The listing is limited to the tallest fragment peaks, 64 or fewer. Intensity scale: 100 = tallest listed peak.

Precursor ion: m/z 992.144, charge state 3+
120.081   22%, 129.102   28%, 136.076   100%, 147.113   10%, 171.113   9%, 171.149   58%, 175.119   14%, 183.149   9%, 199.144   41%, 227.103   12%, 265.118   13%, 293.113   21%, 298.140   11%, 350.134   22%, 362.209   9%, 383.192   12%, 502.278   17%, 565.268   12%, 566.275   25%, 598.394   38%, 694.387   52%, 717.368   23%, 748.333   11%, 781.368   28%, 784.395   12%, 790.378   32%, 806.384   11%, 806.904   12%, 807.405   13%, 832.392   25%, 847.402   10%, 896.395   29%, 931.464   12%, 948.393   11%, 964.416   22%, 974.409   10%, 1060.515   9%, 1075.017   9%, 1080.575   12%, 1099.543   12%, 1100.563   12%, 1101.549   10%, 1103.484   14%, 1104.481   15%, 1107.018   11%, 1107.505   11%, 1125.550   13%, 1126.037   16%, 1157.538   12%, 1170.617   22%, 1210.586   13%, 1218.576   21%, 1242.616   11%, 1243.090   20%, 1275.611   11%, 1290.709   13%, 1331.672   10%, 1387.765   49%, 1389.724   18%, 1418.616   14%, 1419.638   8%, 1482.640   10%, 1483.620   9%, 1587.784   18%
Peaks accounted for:
- Imm-F, 120.081
- Imm-Y, 136.076
- a2, 171.149
- y1, 175.119
- b2, 199.144
- int YEG, 350.134
- b3, 362.209
- y4-CH4SO, 502.278
- y4, 566.275
- y6-CH4SO, 717.368
- y6, 781.368
- y7-CH4SO, 832.392
- y7, 896.395
- y19-CH4SO++, 1075.017
- y19++, 1107.018
- y20++, 1157.538
- y12-CH4SO, 1418.616
Hits:
1. VVYEGLTGGLDFLKDDENIN[+0.9840]SQPFM[+15.9949]R: probable
PTMs: deamidation on N20 and oxidation on M25
Calculated mass: 2973.4066 Da
Intensity explained: 38%
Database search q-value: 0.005
From protein: Ribulose bisphosphate carboxylase large chain (rbcL, A0A6B7IIP2)
Residues: 192-217

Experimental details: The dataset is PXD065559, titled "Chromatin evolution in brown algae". The study surveys histone post-translational modifications across brown algae and an outgroup to trace chromatin evolution. Histones from fertile gametophytes of several species were profiled by mass spectrometry to identify modifications, alongside ChIP-seq and RNA-seq. Experimental condition: organism: Undaria pinnatifida; medium: Provasoli enriched seawater; extract: acid-extracted histones, in-gel trypsin digest; method: Orbitrap Astral, data-dependent acquisition. Digestion enzyme: trypsin. Fragment ions were generated by HCD.